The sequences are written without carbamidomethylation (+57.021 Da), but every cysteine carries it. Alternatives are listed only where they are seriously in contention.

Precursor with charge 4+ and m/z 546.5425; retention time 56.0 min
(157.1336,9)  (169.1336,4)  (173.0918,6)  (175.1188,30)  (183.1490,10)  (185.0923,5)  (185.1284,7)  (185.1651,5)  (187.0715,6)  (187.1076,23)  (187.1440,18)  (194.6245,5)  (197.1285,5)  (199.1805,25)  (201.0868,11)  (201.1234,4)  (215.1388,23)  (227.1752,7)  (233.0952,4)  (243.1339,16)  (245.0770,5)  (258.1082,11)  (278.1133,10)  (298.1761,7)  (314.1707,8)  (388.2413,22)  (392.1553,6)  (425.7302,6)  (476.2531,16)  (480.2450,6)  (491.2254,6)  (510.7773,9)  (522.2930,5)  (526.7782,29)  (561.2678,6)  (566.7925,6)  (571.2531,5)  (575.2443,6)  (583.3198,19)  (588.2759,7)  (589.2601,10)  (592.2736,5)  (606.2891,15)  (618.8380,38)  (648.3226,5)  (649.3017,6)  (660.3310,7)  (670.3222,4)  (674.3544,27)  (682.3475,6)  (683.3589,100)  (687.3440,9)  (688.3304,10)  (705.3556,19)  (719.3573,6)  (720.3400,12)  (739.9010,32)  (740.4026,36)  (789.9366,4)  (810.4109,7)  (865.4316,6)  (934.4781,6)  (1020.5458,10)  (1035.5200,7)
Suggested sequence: LTGGYNVIEALTTLAYDGRR
Certainty: very high
Calculated monoisotopic mass: 2182.1382 Da
Error: +1.2 ppm
Explained intensity: 73%
Bonds covered: 11 of 19
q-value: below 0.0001
Protein's organism: Aliivibrio salmonicida
Order taken from the database: L1-T2, G3-N6, L14-D17, G18-R19
Matched peaks: internal-AL-28 157.1336 | internal-EA-28 173.0918 | y1 175.1188 | internal-AL 185.1284 | a2 187.1440 | y3^2 194.6245 | b2-18 197.1285 | internal-EA 201.0868 | b2 215.1388 | y4-18^2 243.1339 | internal-YN 278.1133 | internal-IEA 314.1707 | y3 388.2413 | internal-GGYN 392.1553 | y7^2 425.7302 | y8^2 476.2531 | y9^2 526.7782 | y10^2 583.3198 | b6-18 588.2759 | b6-17 589.2601 | b6 606.2891 | y11^2 618.8380 | y5-18 648.3226 | y5-17 649.3017 | y12-18^2 674.3544 | y12^2 683.3589 | b7-18 687.3440 | b7-17 688.3304 | b7 705.3556 | y6-18 719.3573 | y6-17 720.3400 | y13^2 739.9010 | y13^2 M+1 740.4026 | y8-17 934.4781

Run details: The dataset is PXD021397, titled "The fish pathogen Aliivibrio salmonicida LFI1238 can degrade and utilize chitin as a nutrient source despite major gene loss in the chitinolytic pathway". Source organism: Aliivibrio salmonicida LFI1238. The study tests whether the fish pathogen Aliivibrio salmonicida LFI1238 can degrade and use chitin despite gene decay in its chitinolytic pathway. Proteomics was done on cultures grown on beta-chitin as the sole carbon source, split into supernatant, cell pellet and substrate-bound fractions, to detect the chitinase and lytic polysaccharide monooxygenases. Experimental condition: strain: LFI1238; medium: minimal medium with 1% beta-chitin as sole carbon source; time: mid-exponential phase. Proteins were proteolysed with trypsin. For these measurements the instrument was Q Exactive and fragmentation was done by HCD.